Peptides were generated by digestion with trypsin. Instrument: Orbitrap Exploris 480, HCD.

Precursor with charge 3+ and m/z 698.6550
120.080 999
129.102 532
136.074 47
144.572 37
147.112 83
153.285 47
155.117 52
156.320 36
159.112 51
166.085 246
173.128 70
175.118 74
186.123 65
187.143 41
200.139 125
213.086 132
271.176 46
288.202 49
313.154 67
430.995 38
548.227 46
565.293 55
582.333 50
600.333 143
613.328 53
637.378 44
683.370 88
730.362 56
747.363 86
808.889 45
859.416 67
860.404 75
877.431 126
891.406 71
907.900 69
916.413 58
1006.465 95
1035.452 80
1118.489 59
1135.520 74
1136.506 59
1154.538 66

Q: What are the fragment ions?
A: 166.085 -> y1, 313.154 -> y2, 730.362 -> y5, 877.431 -> y6, 1006.465 -> y7, 1135.520 -> y8, 200.139 -> b2, 271.176 -> b3, 600.333 -> b6, 747.363 -> b7, 891.406 -> b15++, 860.404 -> y6-NH3, 1118.489 -> y8-NH3, 683.370 -> b7-CH4SO, 213.086 -> int(PD), 120.080 -> immonium F

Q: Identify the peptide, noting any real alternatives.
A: AKATLDM[Oxidation]PDEEFRFNFF
Confidence: very strong

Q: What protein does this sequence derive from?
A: UPF0488 protein C8orf33 (C8orf33, Q9H7E9), residues 213 to 229.

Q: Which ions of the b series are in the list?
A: b2, b3, b6, b7 and b15.